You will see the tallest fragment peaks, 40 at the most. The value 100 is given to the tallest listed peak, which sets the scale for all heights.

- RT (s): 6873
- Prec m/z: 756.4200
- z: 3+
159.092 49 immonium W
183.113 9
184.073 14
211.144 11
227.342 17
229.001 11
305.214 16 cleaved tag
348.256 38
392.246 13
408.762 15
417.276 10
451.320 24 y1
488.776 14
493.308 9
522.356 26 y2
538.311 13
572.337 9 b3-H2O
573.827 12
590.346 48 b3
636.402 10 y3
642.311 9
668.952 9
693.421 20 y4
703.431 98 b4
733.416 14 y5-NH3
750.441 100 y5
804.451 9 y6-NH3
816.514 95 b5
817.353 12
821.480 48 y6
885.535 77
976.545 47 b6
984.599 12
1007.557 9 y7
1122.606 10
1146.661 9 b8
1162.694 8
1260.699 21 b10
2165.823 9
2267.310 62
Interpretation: [TMTpro]-VDAILC[Carbamidomethyl]VAGGWAGGNAK[TMTpro]
Posterior probability: 99%
Mods: a TMTpro tag on the N-terminus, carbamidomethylation on C6 and a TMTpro tag on K17
Chemical formula: C88[13C]14H165N23[15N]4O28S
Calculated mass: 2266.2389 Da
Intensity explained: 62%
Bond coverage: 12 of 16
Protein's organism: Rattus norvegicus
Measured neutral mass: 2266.238 Da

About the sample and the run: Sample organism: Rattus norvegicus. Conditions of this sample: material: hippocampus; time: aged (70 weeks old at start); tmt mix: ethanol gavage and water gavage rats; fraction: 21. The sample was digested using trypsin. Note that the instrument was Q Exactive HF.